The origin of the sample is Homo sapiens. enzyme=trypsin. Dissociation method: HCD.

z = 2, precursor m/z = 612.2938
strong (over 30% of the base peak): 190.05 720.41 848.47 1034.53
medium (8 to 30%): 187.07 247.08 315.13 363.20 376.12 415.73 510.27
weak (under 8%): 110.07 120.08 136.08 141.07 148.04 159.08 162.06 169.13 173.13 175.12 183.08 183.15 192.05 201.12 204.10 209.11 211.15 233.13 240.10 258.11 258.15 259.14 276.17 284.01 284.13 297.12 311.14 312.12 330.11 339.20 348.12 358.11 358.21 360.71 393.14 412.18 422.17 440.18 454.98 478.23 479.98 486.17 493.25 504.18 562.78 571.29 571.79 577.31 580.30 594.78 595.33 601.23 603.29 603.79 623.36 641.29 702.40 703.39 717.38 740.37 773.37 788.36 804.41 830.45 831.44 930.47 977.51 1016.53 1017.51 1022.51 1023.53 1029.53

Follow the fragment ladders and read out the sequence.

Precursor neutral mass is 1222.573 Da (m/z 612.2938, charge state 2+).

For the y series, read from the C-terminus and start from water plus a proton (19.018):
y1 175.12: +156.10 = R
y2 276.17: +101.05 = T
y3 363.20: +87.03 = S
y4 510.27: +147.07 = F
y5 623.36: +113.09 = L/I
y6 720.41: +97.05 = P
y7 848.47: +128.06 = Q
y8 977.51: +129.04 = E
y9 1034.53: +57.02 = G
What remains between the final y ion and the whole peptide (MH+)? 189.05 = M(+15.99) with the terminal +42.01

The b ions, taken from the N-terminus, build up from a proton (1.007):
b1 190.05: +189.04 = M(+15.99) with the terminal +42.01
b2 247.08: +57.03 = G
b3 376.12: +129.04 = E
b4 504.18: +128.06 = Q
b5 601.23: +97.05 = P

[+42.0106]-M[+15.9949]GEQPIFSTR matches; calculated mass 1222.565 Da. The masses do not tell L from I, so that choice is not read from the ladders.

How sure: very high, 99%
Labelled peaks:
120.08 → Imm-F
159.08 → int(GE-CO)
162.06 → a1
175.12 → y1
183.08 → b2-CH4SO
183.15 → int(PI-CO)
187.07 → int(GE)
190.05 → b1
211.15 → int(PI)
240.10 → int(EQ-H2O)
247.08 → b2
258.11 → int(EQ)
259.14 → y2-NH3
276.17 → y2
297.12 → int(GEQ-H2O)
312.12 → b3-CH4SO
315.13 → int(GEQ)
339.20 → int(QPI)
348.12 → a3
358.11 → b3-H2O
358.21 → int(PIF)
360.71 → y6++
363.20 → y3
376.12 → b3
412.18 → int(GEQP)
415.73 → y7-H2O++
440.18 → b4-CH4SO
486.17 → b4-H2O
493.25 → y4-NH3
504.18 → b4
510.27 → y4
580.30 → parent-CH4SO++
601.23 → b5
603.29 → parent-H2O++
603.79 → parent-H2O++ 13C
623.36 → y5
702.40 → y6-H2O
703.39 → y6-NH3
720.41 → y6
830.45 → y7-H2O
831.44 → y7-NH3
848.47 → y7
977.51 → y8
1016.53 → y9-H2O
1017.51 → y9-NH3
1034.53 → y9